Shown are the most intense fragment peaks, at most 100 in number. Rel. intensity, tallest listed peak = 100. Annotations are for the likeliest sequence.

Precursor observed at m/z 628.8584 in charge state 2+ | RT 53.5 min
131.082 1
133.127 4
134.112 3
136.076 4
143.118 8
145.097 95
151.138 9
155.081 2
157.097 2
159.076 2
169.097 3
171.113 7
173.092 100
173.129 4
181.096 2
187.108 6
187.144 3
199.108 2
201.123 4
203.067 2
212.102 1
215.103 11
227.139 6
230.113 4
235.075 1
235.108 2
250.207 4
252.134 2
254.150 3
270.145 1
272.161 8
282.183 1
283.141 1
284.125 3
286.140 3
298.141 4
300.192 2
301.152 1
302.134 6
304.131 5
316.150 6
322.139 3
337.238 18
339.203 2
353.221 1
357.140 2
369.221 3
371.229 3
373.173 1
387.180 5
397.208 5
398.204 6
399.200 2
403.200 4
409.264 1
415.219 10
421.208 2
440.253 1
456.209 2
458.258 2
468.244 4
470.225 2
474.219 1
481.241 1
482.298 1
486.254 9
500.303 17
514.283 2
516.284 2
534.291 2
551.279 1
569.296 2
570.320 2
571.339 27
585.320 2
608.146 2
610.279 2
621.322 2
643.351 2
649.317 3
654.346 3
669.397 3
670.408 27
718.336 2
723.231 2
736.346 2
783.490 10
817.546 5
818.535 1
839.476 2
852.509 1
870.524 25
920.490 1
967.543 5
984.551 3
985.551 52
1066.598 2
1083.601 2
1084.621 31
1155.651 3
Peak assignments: 133.127 (y1-H2O) | 134.112 (y1-NH3) | 136.076 (imm. Y) | 143.118 (int AV-CO) | 145.097 (a2) | 151.138 (y1) | 155.081 (b2-H2O) | 169.097 (int SV-H2O) | 171.113 (int AV) | 173.092 (b2) | 173.129 (int SL-CO) | 187.108 (int SV) | 201.123 (int SL) | 203.067 (int DS) | 215.103 (int VD) | 235.108 (int AY) | 250.207 (y2) | 254.150 (b3-H2O) | 272.161 (b3) | 282.183 (int SLV-H2O) | 284.125 (int VDS-H2O) | 286.140 (int AVD) | 298.141 (int DSL-H2O) | 300.192 (int SLV) | 302.134 (int VDS) | 304.131 (int AYS-H2O) | 316.150 (int DSL) | 322.139 (int AYS) | 337.238 (y3) | 371.229 (int SLVA) | 373.173 (int AVDS) | 415.219 (int VDSL) | 421.208 (int VAYS) | 456.209 (b5-H2O) | 474.219 (b5) | 500.303 (y4) | 569.296 (b6-H2O) | 571.339 (y5) | 670.408 (y6) | 783.490 (y7) | 852.509 (y8-H2O) | 870.524 (y8) | 967.543 (y9-H2O) | 985.551 (y9) | 1084.621 (y10) | 1155.651 (y11)
Ranking:
#1 TAVDSLVAYSVK(+4.03) [very high]
PTMs: a SILAC label on K12; Chemical formula: C56H89[2H]4N13O19; Precursor error: +4.8 ppm; Matched intensity: 81%; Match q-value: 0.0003; From protein: Cytoskeleton-associated protein 4 (CKAP4, Q07065); Location: 555-566; Organism: Homo sapiens; Measured neutral mass: 1255.702 Da; Order not fixed by the main ion series: none

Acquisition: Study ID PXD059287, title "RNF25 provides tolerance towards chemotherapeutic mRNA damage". Sample origin: Homo sapiens. SILAC HAP1 lysates (RIPA, 500 mM NaCl, sonication) pooled 1:1:1, acetone precipitated, trypsin digested; diGly antibody or TiO2 enrichment, SCX fractionation, StageTips; nanoLC C18 55 cm, DDA top15 HCD on Orbitrap. Sample conditions: strain: HAP1; material: cells; dose: 5 µM; time: 4 hours; extract: diGly (ubiquitin remnant) peptide enrichment. enzyme=trypsin. Acquisition details: instrument Q Exactive Plus, fragmentation HCD.